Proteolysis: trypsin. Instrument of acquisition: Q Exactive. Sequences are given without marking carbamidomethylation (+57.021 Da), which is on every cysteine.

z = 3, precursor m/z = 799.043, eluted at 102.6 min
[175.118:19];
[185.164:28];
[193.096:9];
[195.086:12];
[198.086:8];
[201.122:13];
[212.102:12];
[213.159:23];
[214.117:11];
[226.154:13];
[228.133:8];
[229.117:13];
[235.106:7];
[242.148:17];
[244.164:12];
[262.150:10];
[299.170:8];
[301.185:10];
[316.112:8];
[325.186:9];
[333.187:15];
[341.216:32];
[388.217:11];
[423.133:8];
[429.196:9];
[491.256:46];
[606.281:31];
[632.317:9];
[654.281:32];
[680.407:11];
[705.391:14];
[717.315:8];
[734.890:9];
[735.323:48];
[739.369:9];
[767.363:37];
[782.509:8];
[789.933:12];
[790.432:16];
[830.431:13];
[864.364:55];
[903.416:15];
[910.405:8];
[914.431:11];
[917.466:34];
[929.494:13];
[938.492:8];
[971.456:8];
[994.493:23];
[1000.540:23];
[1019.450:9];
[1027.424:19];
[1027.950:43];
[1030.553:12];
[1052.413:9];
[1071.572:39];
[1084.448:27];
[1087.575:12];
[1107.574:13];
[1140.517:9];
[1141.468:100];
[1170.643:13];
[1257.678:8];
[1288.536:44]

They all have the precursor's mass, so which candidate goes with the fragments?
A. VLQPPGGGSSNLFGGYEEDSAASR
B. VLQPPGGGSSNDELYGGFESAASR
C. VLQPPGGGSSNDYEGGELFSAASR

Selected: A, VLQPPGGGSSNLFGGYEEDSAASR. Match counts for b and y ions: 16 for A, 9 for B and 8 for C.

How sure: 99%
Peaks accounted for: 175.118: y1 | 185.164: a2 | 212.102: internal PGG | 213.159: b2 | 228.133: internal NL | 242.148: internal LQ | 262.150: y2 | 333.187: y3 | 341.216: b3 | 491.256: y5 | 606.281: y6 | 717.315: y7-H2O | 735.323: y7 | 864.364: y8 | 994.493: b11 | 1027.424: y9 | 1027.950: y21++ | 1084.448: y10 | 1107.574: b12 | 1141.468: y11 | 1288.536: y12